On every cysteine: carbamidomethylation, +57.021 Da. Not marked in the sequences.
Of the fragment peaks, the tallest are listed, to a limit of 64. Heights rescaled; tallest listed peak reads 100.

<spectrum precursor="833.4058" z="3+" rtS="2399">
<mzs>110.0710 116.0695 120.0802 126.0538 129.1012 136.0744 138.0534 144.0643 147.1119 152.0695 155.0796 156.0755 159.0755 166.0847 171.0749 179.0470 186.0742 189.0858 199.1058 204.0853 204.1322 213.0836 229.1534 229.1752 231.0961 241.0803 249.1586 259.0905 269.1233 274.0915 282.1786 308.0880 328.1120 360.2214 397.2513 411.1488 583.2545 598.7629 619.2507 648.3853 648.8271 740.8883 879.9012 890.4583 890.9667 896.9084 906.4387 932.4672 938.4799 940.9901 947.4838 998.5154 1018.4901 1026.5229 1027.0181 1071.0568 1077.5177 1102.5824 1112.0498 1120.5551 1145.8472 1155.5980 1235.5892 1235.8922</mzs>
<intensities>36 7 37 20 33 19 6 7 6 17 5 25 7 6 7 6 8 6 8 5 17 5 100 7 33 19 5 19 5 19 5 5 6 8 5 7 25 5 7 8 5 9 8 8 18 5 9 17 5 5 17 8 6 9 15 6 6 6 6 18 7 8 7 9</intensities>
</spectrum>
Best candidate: EESTGTNIGEALGHGLGDALSEGVGK, probability 0.90
Chemical formula: C103H168N30O42 | Monoisotopic mass: 2497.1932 Da | Explained intensity: 37% | Cleavages seen: 11 of 25 | Protein's organism: Homo sapiens | Precursor neutral mass: 2497.196 Da | Order not fixed by the main ion series: S3-T4, G5-T6, I8-E10, A11-L12, G13-H14, G15-L16, G17-E22, G23-V24
Fragment assignments: 110.0710 -> imm(H) | 129.1012 -> y1-H2O | 147.1119 -> y1 | 204.1322 -> y2 | 231.0961 -> a2 | 241.0803 -> b2-H2O | 259.0905 -> b2 | 328.1120 -> b3-H2O | 360.2214 -> y4 | 648.8271 -> y14++ | 740.8883 -> y16++ | 890.4583 -> y19++ | 896.9084 -> b19-NH3++ | 932.4672 -> y10 | 938.4799 -> y20-H2O++ | 947.4838 -> y20++ | 1026.5229 -> y22++ | 1027.0181 -> y22++ isotope | 1102.5824 -> y12 | 1112.0498 -> y24-NH3++ | 1120.5551 -> y24++

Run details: Source organism: Homo sapiens. Sample conditions: material: urine; clinical group: healthy; extract: endogenous peptide fraction (ultrafiltrate); fraction: fraction 7-9; method: LC-MS/MS, Q Exactive. Fragmentation method: HCD.